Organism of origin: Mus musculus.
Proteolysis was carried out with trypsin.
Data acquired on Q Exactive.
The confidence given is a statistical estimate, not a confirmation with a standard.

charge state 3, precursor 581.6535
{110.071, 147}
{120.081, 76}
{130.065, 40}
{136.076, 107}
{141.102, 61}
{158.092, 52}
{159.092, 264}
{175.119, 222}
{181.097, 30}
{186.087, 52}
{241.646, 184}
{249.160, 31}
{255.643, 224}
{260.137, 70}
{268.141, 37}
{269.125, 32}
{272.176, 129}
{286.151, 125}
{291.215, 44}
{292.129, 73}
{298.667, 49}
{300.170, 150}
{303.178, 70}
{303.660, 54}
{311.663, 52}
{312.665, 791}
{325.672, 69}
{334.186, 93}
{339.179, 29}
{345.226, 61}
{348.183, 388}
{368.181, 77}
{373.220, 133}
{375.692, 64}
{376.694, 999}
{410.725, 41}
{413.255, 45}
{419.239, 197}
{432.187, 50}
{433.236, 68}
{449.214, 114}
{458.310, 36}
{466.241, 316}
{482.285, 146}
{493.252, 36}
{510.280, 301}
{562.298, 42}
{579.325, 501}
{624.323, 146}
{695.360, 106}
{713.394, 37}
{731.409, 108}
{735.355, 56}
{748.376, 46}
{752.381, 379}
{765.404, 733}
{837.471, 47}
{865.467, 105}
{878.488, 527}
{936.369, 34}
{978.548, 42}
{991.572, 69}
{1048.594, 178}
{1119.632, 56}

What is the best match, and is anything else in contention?
1) [iTRAQ4plex]-DLHNAGILWLYQR (confidence 0.99)

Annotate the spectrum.
175.119: y1; 303.178: y2; 466.241: y3; 579.325: y4; 765.404: y5; 878.488: y6; 991.572: y7; 1048.594: y8; 1119.632: y9; 260.137: b1; 373.220: b2; 510.280: b3; 255.643: b3²⁺; 624.323: b4; 312.665: b4²⁺; 695.360: b5; 348.183: b5²⁺; 752.381: b6; 376.694: b6²⁺; 865.467: b7; 433.236: b7²⁺; 978.548: b8; 158.092: y1-NH3; 286.151: y2-NH3; 449.214: y3-NH3; 562.298: y4-NH3; 748.376: y5-NH3; 303.660: b4-H2O²⁺; 339.179: b5-H2O²⁺; 735.355: b6-NH3; 368.181: b6-NH3²⁺; 345.226: a2; 482.285: a3; 837.471: a7; 186.087: internal NA; 272.176: internal LW-CO; 292.129: internal YQ; 300.170: internal LW; 413.255: internal ILW; 110.071: Imm-H; 136.076: Imm-Y; 159.092: Imm-W

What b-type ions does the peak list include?
b1, b2, b3, b4, b5, b6, b7 and b8.

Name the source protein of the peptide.
Alpha-N-acetylgalactosaminide alpha-2,6-sialyltransferase 2 (St6galnac2, P70277), residues 361 to 373.

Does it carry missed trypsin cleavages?
No, none.

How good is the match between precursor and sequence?
The calculated value is m/z 581.6535, and the resulting error is +0.1 ppm.